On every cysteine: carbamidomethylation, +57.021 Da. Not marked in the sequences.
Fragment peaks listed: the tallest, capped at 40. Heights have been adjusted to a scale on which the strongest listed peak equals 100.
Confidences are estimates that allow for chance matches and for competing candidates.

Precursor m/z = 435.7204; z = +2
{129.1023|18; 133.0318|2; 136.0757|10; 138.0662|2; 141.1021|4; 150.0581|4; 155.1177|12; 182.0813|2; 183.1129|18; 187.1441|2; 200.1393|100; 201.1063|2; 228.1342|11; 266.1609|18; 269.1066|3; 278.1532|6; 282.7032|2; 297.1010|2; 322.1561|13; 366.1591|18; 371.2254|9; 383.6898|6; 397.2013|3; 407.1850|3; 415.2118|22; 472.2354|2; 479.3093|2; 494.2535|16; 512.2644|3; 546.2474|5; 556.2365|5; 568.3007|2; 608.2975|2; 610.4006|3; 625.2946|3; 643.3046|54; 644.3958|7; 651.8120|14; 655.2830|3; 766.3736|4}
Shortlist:
  NLPMHKM, probability 0.99
PTMs: none; Molecular formula: C37H63N11O9S2; Calculated mass: 869.4252 Da; Error: +1.2 ppm; Bond coverage: 5 of 6; Organism: Homo sapiens; Neutral mass: 869.426 Da; Termini: one end was not made by the enzyme
Assigned peaks: {"y1": 150.0581, "a2": 200.1393, "b2": 228.1342, "int. HK": 266.1609, "int. MH": 269.1066, "y2": 278.1532, "y5 2+": 322.1561, "int. PMH": 366.1591, "y3-H2O": 397.2013, "y3": 415.2118, "int. PMHK": 494.2535, "y4": 546.2474, "y5": 643.3046}

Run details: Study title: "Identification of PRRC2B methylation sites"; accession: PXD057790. This one is from Homo sapiens. The study asks whether arginines in the RG-rich regions of the human RNA-binding protein PRRC2B are methylated. HA-tagged PRRC2B was immunoprecipitated from transfected HEK 293T cells, digested with chymotrypsin and analysed by LC-MS/MS to map methylated arginines. Experimental condition: strain: HEK 293T; extract: chymotrypsin digest. The peptides result from digestion with chymotrypsin. These are HCD spectra acquired on Q Exactive.